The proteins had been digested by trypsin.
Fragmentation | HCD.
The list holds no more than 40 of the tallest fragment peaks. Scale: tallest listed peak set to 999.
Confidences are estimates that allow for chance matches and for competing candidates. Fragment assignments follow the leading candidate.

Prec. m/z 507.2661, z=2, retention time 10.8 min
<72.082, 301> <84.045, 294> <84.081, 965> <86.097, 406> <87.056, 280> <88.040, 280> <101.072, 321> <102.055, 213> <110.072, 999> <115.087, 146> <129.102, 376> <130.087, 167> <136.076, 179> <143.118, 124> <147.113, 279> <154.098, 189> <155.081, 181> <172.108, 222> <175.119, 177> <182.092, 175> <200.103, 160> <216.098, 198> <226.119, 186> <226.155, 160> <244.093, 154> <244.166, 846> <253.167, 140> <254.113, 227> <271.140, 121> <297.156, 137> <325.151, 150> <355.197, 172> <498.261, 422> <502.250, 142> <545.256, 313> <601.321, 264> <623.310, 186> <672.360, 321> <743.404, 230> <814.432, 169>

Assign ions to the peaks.
72.082: Imm-V
84.045: Imm-E-H2O
84.081: Imm-K-NH3
101.072: a1
102.055: Imm-E
129.102: y1-H2O
130.087: y1-NH3
147.113: y1
172.108: a2
182.092: b2-H2O
200.103: b2
226.155: y2-H2O
244.166: y2
254.113: b3-NH3
271.140: b3
325.151: b4-NH3
355.197: y3-H2O
498.261: precursor-H2O²⁺
502.250: y4
601.321: y5
623.310: b7-H2O
672.360: y6
743.404: y7
814.432: y8

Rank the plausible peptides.
QAAAAVEEPK
Conf.: high
Also possible: -

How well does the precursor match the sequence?
Error -1.3 ppm vs. calculated m/z 507.2667.